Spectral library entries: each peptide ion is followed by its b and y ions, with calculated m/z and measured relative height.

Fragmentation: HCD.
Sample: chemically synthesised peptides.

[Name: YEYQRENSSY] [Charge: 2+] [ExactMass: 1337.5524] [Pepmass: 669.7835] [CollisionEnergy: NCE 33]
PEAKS
182.081 <0.52> [y1+] | 269.113 <0.36> [y2+] | 293.113 <0.76> [b2+] | 356.145 <0.03> [y3+] | 435.193 <0.01> [b6++]
456.177 <0.04> [b3+] | 492.215 <0.04> [b7++] | 523.731 <0.01> [y8++] | 535.731 <0.04> [b8++] | 584.235 <0.01> [b4+]
740.336 <0.08> [b5+] | 755.332 <0.21> [y6+] | 869.379 <0.09> [b6+] | 883.390 <0.28> [y7+] | 983.422 <0.19> [b7+]
1046.454 <1.00> [y8+] | 1070.454 <0.15> [b8+] | 1157.486 <0.17> [b9+] | 1175.496 <0.24> [y9+]

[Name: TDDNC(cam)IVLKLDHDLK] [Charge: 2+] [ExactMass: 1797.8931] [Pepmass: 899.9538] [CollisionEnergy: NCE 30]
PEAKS
147.113 <0.11> [y1+] | 260.197 <0.79> [y2+] | 375.224 <0.23> [y3+] | 446.152 <0.11> [b4+] | 512.283 <0.75> [y4+]
606.182 <0.44> [b5+] | 627.310 <0.35> [y5+] | 719.266 <0.13> [b6+] | 734.403 <0.48> [y12++] | 740.394 <0.64> [y6+]
770.359 <0.81> [b13++] | 791.917 <0.59> [y13++] | 818.335 <0.12> [b7+] | 826.901 <0.42> [b14++] | 868.489 <0.86> [y7+]
931.419 <0.14> [b8+] | 981.573 <0.90> [y8+] | 1080.641 <1.00> [y9+] | 1172.598 <0.13> [b10+] | 1193.725 <0.45> [y10+]
1287.625 <0.42> [b11+] | 1424.684 <0.12> [b12+] | 1539.711 <0.29> [b13+]

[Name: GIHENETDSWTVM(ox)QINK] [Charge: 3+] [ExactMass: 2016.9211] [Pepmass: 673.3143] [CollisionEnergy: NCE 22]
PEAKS
147.113 <0.25> [y1+] | 219.111 <0.07> [b4++] | 261.156 <0.47> [y2+] | 308.172 <0.04> [b3+] | 325.171 <0.04> [y5++]
374.240 <0.14> [y3+] | 374.705 <0.15> [y6++] | 391.177 <0.07> [b7++] | 425.229 <0.36> [y7++] | 437.214 <0.04> [b4+]
448.691 <0.11> [b8++] | 492.207 <0.19> [b9++] | 502.298 <0.16> [y4+] | 518.268 <0.23> [y8++] | 551.257 <0.01> [b5+]
561.784 <0.07> [y9++] | 585.247 <0.22> [b10++] | 619.298 <0.03> [y10++] | 635.770 <0.34> [b11++] | 649.334 <0.74> [y5+]
680.300 <0.12> [b6+] | 685.305 <0.03> [b12++] | 748.402 <0.74> [y6+] | 758.822 <0.07> [b13++] | 781.348 <0.08> [b7+]
822.852 <0.12> [b14++] | 849.450 <1.00> [y7+] | 879.394 <0.23> [b15++] | 896.374 <0.30> [b8+] | 936.415 <0.23> [b16++]
983.406 <0.56> [b9+] | 1035.529 <0.14> [y8+] | 1122.561 <0.04> [y9+] | 1169.486 <0.16> [b10+] | 1237.588 <0.03> [y10+]
1270.533 <0.07> [b11+] | 1369.602 <0.04> [b12+]

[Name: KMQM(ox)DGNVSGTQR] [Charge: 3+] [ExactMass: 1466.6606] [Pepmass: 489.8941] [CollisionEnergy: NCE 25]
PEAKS
175.119 <0.02> [y1+] | 260.143 <0.02> [b2+] | 274.643 <0.06> [y5++] | 303.178 <0.03> [y2+] | 324.177 <0.03> [y6++]
325.635 <0.02> [b5++] | 354.146 <0.02> [b6++] | 388.201 <0.05> [b3+] | 404.225 <0.07> [y3+] | 411.168 <0.10> [b7++]
460.702 <0.20> [b8++] | 461.247 <0.51> [y4+] | 504.218 <0.05> [b9++] | 535.237 <0.02> [b4+] | 548.279 <1.00> [y5+]
647.347 <0.10> [y6+] | 650.264 <0.03> [b5+] | 707.285 <0.06> [b6+] | 821.328 <0.50> [b7+] | 920.396 <0.08> [b8+]

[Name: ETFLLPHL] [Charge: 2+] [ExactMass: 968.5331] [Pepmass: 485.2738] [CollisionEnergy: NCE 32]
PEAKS
132.102 <0.03> [y1+] | 231.098 <0.06> [b2+] | 269.161 <0.58> [y2+] | 366.214 <1.00> [y3+] | 370.229 <0.02> [y6++]
378.166 <0.02> [b3+] | 479.298 <0.33> [y4+] | 592.382 <0.19> [y5+] | 739.450 <0.10> [y6+]

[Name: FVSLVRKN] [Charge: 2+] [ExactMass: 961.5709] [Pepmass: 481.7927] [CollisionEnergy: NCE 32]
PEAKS
247.144 <0.13> [b2+] | 258.666 <0.02> [y4++] | 315.208 <0.03> [y5++] | 334.176 <0.06> [b3+] | 358.724 <0.24> [y6++]
408.259 <0.11> [y7++] | 417.257 <0.16> [y3+] | 447.260 <0.01> [b4+] | 516.325 <0.32> [y4+] | 629.409 <0.13> [y5+]
702.430 <0.03> [b6+] | 716.441 <1.00> [y6+] | 815.510 <0.06> [y7+]